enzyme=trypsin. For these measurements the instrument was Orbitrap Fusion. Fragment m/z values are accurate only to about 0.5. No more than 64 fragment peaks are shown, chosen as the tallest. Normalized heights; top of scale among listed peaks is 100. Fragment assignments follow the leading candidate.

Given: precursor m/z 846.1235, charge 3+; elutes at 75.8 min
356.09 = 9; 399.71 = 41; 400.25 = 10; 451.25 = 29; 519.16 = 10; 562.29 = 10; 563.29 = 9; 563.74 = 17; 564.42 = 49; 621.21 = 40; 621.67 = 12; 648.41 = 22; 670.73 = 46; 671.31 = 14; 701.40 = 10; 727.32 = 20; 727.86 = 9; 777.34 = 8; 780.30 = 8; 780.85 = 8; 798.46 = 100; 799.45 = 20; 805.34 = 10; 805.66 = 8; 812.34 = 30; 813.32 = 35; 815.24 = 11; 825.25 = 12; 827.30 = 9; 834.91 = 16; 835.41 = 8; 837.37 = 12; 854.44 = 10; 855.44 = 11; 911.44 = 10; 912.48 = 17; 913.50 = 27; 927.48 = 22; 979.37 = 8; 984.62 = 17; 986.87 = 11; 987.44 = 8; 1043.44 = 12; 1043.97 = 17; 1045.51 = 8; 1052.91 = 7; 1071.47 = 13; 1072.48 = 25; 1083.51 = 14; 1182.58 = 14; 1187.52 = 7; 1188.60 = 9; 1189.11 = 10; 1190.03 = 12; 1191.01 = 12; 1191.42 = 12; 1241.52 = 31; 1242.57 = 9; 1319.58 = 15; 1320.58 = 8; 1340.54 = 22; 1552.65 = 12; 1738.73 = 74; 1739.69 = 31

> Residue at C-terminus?
K (lysine).

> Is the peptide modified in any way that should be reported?
Yes, the peptide bears a TMTpro tag on the N-terminus and a TMTpro tag on K17.

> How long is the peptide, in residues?
It has 17 residues.

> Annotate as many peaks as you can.
451.25	y1+
564.42	y2+
701.40	y3+
798.46	y4+
913.50	y5+
984.62	y6+
1083.51	y7+
648.41	y9++
805.34	y12++
1052.91	y16++
562.29	b2+
927.48	b5+
563.74	b7++
1241.52	b8+
621.67	b8++
1340.54	b9+
670.73	b9++
727.32	b10++
1552.65	b11+
777.34	b11++
1738.73	b13+
986.87	b15++
1043.44	b16++
399.71	y8+++ or y4++
812.34	b4+ or b12++
854.44	y13-NH3++ or y13-H2O++
799.45	y4+ M+1
1242.57	b8+ M+1
1739.69	b13+ M+1

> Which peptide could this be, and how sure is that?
{"[TMTpro]-QESYDQADVLVADPHLK[TMTpro]": "99%"}

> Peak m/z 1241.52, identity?
Peak at m/z 1241.52, assigned b8+: the first 8 residues (QESYDQAD), charge 1+.

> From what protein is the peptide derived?
VWFA domain-containing protein (LOC715292, F6Q2F7), residues 136 to 152; the same sequence is also encoded elsewhere (other genes: 1).

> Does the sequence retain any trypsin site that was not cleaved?
No site was missed.

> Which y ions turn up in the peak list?
y1, y2, y3, y4, y5, y6, y7, y9, y12 and y16.